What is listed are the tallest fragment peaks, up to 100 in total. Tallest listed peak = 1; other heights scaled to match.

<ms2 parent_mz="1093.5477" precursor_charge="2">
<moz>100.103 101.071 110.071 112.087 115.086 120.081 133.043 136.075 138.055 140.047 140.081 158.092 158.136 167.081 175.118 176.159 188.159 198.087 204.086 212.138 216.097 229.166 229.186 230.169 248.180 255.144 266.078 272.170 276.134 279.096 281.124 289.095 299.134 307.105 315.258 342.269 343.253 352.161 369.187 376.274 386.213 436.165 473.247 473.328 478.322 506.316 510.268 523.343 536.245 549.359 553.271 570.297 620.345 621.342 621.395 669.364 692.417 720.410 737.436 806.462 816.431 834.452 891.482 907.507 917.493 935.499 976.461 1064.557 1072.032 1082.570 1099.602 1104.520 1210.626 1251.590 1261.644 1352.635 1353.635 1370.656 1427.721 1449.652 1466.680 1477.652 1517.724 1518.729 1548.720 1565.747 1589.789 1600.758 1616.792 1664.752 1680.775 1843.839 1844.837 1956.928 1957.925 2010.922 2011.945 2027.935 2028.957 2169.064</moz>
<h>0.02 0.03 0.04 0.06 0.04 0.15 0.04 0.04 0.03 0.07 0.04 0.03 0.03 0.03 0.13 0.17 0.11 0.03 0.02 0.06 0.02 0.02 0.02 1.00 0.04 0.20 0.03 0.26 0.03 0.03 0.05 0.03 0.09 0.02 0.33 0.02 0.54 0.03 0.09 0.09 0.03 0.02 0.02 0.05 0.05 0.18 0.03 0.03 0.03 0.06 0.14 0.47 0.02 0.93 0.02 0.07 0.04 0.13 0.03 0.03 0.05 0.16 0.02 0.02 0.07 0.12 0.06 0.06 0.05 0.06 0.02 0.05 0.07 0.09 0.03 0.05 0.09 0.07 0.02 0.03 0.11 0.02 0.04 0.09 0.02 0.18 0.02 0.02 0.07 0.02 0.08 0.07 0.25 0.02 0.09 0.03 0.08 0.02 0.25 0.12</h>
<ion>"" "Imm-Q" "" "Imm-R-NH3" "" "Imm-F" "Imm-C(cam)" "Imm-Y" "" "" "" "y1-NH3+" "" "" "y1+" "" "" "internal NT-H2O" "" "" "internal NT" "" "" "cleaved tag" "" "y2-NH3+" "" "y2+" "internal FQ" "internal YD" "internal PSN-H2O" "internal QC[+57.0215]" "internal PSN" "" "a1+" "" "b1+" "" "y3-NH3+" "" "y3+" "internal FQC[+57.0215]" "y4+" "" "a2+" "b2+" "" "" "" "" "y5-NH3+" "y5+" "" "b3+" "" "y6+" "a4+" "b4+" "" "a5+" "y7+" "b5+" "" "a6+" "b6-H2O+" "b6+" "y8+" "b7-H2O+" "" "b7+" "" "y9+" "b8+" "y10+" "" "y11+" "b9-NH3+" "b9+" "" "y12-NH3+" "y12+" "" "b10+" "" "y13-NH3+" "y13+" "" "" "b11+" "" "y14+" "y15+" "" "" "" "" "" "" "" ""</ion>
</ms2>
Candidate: [+229.1629]-LYDVNTFQC[+57.0215]FVPSNPR
Probability: 99%
Other candidates: -
PTMs: a TMT 6/10/11-plex tag on the N-terminus and carbamidomethylation on C9 | Calculated monoisotopic mass: 2185.0829 Da | Explained intensity: 74% | Cleavages seen: 15 of 15 | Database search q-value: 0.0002 | Protein: Cleavage stimulation factor 50 kDa subunit (NEMVEDRAFT_v1g174858, A7SVS3) | Location: 238-253 | Organism: Nematostella vectensis | Observed mass: 2185.081 Da | Residues the ladder does not order: none

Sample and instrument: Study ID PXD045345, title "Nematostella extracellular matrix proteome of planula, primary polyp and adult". The sample material stems from Nematostella vectensis. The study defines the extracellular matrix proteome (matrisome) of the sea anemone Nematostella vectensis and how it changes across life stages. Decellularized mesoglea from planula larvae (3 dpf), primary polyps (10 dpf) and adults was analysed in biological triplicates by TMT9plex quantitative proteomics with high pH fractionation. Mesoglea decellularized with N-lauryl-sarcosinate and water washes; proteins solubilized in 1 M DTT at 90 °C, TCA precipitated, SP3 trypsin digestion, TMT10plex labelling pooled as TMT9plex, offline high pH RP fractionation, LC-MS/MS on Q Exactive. The sample: material: decellularized mesoglea (extracellular matrix). The proteins were cleaved with trypsin. Acquisition was done on Q Exactive.